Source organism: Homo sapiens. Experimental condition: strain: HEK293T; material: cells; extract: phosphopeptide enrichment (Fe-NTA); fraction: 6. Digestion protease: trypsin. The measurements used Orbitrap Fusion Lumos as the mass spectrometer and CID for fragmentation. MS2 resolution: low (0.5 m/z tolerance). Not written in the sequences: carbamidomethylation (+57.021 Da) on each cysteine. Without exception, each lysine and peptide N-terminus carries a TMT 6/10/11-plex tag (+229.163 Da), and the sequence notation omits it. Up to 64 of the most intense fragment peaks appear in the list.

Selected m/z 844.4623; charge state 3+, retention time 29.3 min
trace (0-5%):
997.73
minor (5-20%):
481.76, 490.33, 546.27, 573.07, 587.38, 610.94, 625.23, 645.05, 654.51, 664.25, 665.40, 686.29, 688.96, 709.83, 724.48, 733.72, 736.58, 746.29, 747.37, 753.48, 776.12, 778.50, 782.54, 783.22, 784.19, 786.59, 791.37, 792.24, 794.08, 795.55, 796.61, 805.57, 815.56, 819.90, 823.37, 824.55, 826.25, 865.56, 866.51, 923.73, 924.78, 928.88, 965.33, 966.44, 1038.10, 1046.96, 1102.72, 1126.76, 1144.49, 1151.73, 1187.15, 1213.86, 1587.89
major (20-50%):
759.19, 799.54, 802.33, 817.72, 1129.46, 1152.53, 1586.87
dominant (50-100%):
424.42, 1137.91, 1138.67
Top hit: KVELSES(ph)EEDKGGK
Reliability: 90%
Alternative assignments: KVELS(ph)ESEEDKGGK 10%
PTMs: phosphorylation on S7; Molecular formula: C95[13C]16H188N21[15N]4O38P; Explained intensity: 31%; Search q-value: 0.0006; Residues the ladder does not order: E6-S7, G12-K14
Peak assignments under the best match: 490.33: y3, 424.42: y4^2, 481.76: y5^2, 546.27: y6^2, 610.94: y7^2, 759.19: y9^2, 802.33: y10^2, 923.73: y12^2, 587.38: b1, 815.56: b3, 709.83: y9-98^2, 753.48: y10-98^2, 997.73: b5-18, 1126.76: b6-18, 1213.86: b7-98, 736.58: b9-98^2, 1586.87: b10-98, 1587.89: b10-98 M+1